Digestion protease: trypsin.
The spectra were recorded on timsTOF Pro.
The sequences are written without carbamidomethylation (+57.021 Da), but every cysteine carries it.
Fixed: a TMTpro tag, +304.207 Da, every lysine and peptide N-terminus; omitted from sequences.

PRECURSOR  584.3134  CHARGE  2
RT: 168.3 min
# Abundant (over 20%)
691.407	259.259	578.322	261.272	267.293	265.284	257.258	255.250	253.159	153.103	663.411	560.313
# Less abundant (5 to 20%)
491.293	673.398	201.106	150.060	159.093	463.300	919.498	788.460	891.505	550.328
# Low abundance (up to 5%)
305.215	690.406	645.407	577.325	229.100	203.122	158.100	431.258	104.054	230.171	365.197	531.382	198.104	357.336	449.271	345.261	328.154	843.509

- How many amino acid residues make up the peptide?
  Residue count: 7.

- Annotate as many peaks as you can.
  - 150.060: y1 +M
- 491.293: b1 +W
- 578.322: b2 +S
- 691.407: b3 +L
- 788.460: b4 +P
- 919.498: b5 +M
- 560.313: b2-H2O
- 673.398: b3-H2O
- 463.300: a1
- 550.328: a2
- 663.411: a3
- 891.505: a5
- 201.106: int PM-CO
- 229.100: int PM
- 104.054: imm M
- 159.093: imm W
- 305.215: whole tag

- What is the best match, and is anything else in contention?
  * WSLPMVM: 99%

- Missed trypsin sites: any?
  None present.

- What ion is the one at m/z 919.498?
  The peak at m/z 919.498 is b5: the first 5 residues (WSLPM), charge 1+.

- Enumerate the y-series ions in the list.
  y1.